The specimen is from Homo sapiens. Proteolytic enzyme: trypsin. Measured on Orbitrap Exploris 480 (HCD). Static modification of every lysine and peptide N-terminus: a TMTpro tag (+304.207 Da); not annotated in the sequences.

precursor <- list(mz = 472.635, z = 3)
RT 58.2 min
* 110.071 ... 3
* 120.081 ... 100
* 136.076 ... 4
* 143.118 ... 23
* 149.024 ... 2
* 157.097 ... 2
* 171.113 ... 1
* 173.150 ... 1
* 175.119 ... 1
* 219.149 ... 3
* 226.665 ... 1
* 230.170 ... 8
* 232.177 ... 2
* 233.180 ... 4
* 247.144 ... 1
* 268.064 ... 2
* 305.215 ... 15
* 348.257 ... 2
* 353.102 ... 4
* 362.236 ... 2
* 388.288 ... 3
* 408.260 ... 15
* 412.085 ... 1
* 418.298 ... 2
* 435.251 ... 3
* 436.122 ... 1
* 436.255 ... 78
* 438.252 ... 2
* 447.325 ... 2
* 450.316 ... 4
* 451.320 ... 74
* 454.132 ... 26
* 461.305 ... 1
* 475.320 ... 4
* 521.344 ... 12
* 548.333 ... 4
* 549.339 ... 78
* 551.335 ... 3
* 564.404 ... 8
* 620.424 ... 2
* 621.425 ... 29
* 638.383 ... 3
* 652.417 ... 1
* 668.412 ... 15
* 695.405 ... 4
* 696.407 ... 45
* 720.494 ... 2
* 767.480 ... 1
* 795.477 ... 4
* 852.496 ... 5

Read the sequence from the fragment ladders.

At charge 3+, a precursor m/z of 472.635 gives a neutral mass of 1414.883 Da.

Series: y; read from: C-terminus; start: water plus a proton (19.018):
y1 451.320: +432.302 = K(+304.21)
y2 564.404: +113.084 = L/I
y3 621.425: +57.021 = G
y4 720.494: +99.069 = V
How far from the last y ion to MH+? 695.40 = an unresolved gap

b-ion ladder, read starting at the N-terminus, from a single proton (1.007):
b1 436.255: +435.248 = M with the terminal +304.21
b2 549.339: +113.084 = L/I
b3 696.407: +147.068 = F
b4 795.477: +99.070 = V
b5 852.496: +57.019 = G
Gap between the last b ion and the whole peptide (MH+, less water): 545.38 = a gap consistent with K(+304.21) + L/I

Peptide matched to the spectrum: MIFVGIK, computed mass 1414.887 Da. Caveat: nothing in these steps tells L from I.

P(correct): 0.99
What each peak is:
ion	m/z
y1	451.32
y2	564.40
y3	621.43
y4	720.49
b1	436.26
b2	549.34
b3	696.41
b4	795.48
b5	852.50
a1	408.26
a2	521.34
a3	668.41
a4	767.48
internal-GI-CO	143.12
internal-VG	157.10
internal-GI	171.11
internal-FV-CO	219.15
internal-FV	247.14
Imm-F	120.08
intact tag	305.22